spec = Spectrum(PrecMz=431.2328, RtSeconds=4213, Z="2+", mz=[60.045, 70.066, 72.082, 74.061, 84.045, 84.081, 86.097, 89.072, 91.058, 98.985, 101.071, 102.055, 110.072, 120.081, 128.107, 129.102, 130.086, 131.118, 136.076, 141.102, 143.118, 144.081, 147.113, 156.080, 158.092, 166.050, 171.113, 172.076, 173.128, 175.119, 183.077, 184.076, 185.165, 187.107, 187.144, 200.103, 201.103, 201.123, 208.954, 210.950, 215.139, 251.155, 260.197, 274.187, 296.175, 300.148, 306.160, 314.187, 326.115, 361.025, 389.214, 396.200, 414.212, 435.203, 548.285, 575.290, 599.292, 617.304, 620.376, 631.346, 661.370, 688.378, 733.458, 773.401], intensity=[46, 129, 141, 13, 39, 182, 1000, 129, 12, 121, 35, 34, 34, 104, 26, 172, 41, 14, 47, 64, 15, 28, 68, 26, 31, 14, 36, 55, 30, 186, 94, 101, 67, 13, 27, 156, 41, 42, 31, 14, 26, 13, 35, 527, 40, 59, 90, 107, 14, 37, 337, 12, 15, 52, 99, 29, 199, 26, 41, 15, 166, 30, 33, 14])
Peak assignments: y1 = 175.12, y2 = 306.16, y3 = 435.20, y4 = 548.29, y1-NH3 = 158.09, b3-H2O = 296.18, immonium E-H2O = 84.05, immonium K-NH3 = 84.08, immonium L/I = 86.10, immonium Q = 101.07, immonium E = 102.06
Leading candidate: KQGLEMR
Estimated confidence: high
PTMs: none
Elemental formula: C35H64N12O11S
Mass error: -3.2 ppm
Share of listed intensity explained: 33%
Backbone bonds with an ion: 4 of 6
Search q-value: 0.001
Source protein: Fibrous sheath-interacting protein 1 (Fsip1, Q9D3V5)
Location: 142-148

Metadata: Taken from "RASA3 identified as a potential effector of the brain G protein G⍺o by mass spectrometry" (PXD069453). Source organism: Mus musculus. Conditions of this sample: material: whole brain lysate immunoprecipitate; treatment: anti-Gαo IP, GDP; dose: 100 µM nucleotide; extract: gel plug in-gel tryptic digest. The digest was prepared with trypsin. Mass spectrometer: Q Exactive Plus.